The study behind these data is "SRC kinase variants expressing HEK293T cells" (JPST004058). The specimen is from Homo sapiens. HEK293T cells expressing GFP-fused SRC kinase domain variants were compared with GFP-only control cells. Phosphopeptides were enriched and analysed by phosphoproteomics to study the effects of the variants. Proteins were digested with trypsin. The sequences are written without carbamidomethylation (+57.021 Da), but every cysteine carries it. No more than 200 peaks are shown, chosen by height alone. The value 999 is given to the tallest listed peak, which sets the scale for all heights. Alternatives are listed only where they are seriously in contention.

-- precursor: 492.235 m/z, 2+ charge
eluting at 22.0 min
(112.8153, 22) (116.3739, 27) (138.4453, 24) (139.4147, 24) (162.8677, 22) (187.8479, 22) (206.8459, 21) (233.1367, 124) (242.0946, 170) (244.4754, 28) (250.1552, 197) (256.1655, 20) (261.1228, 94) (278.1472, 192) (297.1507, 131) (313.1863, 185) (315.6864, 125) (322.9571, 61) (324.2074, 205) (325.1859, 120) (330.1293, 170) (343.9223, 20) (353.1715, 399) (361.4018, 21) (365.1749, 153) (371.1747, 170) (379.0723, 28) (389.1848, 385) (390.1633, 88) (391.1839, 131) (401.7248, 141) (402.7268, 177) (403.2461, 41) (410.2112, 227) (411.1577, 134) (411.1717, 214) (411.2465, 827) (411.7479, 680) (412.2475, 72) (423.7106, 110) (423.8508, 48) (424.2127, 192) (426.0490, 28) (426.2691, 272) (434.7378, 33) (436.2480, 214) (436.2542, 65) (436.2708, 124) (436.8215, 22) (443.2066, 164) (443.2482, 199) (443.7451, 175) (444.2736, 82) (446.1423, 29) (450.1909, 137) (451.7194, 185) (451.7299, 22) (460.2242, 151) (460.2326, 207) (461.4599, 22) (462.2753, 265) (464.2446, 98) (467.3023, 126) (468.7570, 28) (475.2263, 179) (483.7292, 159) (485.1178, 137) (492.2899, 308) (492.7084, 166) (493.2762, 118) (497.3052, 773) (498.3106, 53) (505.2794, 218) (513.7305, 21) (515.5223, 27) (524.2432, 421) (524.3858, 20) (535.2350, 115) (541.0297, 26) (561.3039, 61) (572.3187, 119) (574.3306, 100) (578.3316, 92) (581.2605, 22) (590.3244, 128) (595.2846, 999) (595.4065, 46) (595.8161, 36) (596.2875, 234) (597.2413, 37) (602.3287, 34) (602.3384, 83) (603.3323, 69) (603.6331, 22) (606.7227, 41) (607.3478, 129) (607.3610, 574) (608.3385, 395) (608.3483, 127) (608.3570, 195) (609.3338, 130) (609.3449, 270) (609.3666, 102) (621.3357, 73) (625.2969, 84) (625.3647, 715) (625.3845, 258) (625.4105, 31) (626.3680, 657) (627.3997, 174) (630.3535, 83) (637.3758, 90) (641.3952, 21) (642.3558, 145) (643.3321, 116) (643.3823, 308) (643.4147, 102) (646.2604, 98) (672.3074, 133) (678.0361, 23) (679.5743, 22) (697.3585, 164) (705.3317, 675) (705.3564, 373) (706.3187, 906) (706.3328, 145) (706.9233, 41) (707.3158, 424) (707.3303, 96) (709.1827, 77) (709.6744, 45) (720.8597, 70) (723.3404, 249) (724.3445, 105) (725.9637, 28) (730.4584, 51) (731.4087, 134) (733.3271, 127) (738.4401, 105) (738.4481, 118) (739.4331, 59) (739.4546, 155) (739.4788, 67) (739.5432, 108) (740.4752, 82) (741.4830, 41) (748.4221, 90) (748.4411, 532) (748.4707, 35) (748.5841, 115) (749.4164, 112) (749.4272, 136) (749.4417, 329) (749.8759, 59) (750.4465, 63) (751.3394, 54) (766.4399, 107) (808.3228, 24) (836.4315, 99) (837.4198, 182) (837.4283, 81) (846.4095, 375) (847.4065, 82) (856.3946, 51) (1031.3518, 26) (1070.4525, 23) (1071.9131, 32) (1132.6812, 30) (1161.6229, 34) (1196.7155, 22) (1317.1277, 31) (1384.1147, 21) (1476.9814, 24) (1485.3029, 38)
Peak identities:
y3	411.1577
y4	524.2432
y5	595.2846
y6	723.3404
y7	836.4315
b2	261.1228
b3	389.1848
b4	460.2242
y3-H3PO4	313.1863
y4-H3PO4	426.2691
y5-H3PO4	497.3052
y6-H3PO4	625.3647
y6-H2O	705.3317
y6-NH3	706.3187
y6-H2O^2	353.1715
y7-H3PO4	738.4481
y7-NH3^2	410.2112
b3-CH4SO	325.1859
b3-H2O	371.1747
parent-H3PO4^2	443.2482
parent-CH4SO^2	460.2326
parent-NH3^2	483.7292
y5-H3PO4 isotope	498.3106
y5 isotope	596.2875
y6-H2O isotope	706.3328
y6-NH3 isotope	707.3158
y6-H2O 2nd isotope	707.3303
y6 isotope	724.3445
y7 isotope	837.4283
Likeliest peptide: M[Oxidation]LQAIS[Phospho]PK [65%]; alternatively M[Oxidation]LQALS[Phospho]PK [35%]
These differ only by I and L, which have the same mass.
Neutral mass: 982.455 Da